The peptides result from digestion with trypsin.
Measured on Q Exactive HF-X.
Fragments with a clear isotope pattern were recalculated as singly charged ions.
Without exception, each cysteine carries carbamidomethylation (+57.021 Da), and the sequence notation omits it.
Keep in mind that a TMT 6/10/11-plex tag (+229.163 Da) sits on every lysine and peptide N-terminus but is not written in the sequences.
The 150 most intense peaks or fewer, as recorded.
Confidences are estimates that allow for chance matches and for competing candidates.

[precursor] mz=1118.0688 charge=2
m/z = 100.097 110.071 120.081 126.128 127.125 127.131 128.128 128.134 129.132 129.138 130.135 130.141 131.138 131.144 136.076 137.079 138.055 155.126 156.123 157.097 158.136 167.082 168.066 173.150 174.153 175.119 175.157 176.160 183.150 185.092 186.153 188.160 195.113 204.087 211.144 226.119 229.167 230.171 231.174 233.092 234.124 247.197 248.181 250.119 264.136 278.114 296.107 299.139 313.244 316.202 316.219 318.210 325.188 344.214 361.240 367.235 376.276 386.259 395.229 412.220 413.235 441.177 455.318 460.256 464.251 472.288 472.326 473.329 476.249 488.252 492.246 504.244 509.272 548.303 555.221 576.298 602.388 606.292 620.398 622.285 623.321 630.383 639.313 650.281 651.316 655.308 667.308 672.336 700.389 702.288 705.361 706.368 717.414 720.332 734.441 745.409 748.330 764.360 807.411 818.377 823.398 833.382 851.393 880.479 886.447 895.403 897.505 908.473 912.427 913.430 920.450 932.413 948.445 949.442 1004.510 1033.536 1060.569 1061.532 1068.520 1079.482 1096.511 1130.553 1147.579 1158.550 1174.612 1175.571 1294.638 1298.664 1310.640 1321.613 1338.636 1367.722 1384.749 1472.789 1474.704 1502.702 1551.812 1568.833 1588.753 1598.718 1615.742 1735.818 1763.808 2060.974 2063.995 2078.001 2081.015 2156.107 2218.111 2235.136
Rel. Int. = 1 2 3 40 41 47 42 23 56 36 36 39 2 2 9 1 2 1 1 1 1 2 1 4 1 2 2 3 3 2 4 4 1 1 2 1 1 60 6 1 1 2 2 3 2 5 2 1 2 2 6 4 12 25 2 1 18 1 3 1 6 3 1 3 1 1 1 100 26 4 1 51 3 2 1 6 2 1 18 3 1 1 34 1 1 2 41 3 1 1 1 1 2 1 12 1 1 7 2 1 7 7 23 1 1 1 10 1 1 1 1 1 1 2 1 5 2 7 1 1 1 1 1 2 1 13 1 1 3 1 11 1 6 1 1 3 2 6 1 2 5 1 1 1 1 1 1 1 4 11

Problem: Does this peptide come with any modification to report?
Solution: No modifications to list.

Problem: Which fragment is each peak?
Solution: 376.276 = y1; 473.329 = y2; 620.398 = y3; 734.441 = y4; 897.505 = y5; 1060.569 = y6; 1174.612 = y7; 1384.749 = y9; 1568.833 = y11; 344.214 = b1; 504.244 = b2; 667.308 = b3; 764.360 = b4; 851.393 = b5; 948.445 = b6; 1061.532 = b7; 1175.571 = b8; 1338.636 = b9; 1615.742 = b11; 455.318 = y2-H2O; 602.388 = y3-H2O; 717.414 = y4-NH3; 880.479 = y5-NH3; 1367.722 = y9-NH3; 1551.812 = y11-NH3; 650.281 = b3-NH3; 833.382 = b5-H2O; 1158.550 = b8-NH3; 1321.613 = b9-NH3; 1598.718 = b11-NH3; 316.219 = a1; 476.249 = a2; 639.313 = a3; 823.398 = a5; 920.450 = a6; 1033.536 = a7; 1147.579 = a8; 1310.640 = a9; 2235.136 = p; 157.097 = internal PS-CO; 167.082 = internal PS-H2O; 183.150 = internal PL-CO; 185.092 = internal PS; 211.144 = internal PL; 250.119 = internal NY-CO; 278.114 = internal NY; 325.188 = internal PLN; 395.229 = internal PSPL; 412.220 = internal SPLN; 441.177 = internal NYY; 488.252 = internal PLNY; 509.272 = internal PSPLN; 555.221 = internal NYYN; 651.316 = internal PLNYY; 672.336 = internal PSPLNY; 120.081 = imm(F); 136.076 = imm(Y); 230.171 = cleaved tag; 126.128 = reporter ion; 127.125 = reporter ion; 127.131 = reporter ion; 128.128 = reporter ion; 128.134 = reporter ion; 129.132 = reporter ion; 129.138 = reporter ion; 130.135 = reporter ion; 130.141 = reporter ion; 131.138 = reporter ion; 131.144 = reporter ion; 137.079 = imm(Y) iso1; 231.174 = cleaved tag iso1

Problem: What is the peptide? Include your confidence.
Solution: NCYPSPLNYYNFPK, 0.99

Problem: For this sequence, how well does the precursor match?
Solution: The calculated m/z equals 1118.0691; accordingly, the error equals -0.3 ppm.

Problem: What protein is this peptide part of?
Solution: Methionine aminopeptidase 1 (METAP1, P53582), residues 178 to 191.

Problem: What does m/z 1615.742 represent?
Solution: Peak at m/z 1615.742, assigned b11: the first 11 residues (NCYPSPLNYYN), charge 1+.

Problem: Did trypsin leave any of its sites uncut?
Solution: Zero.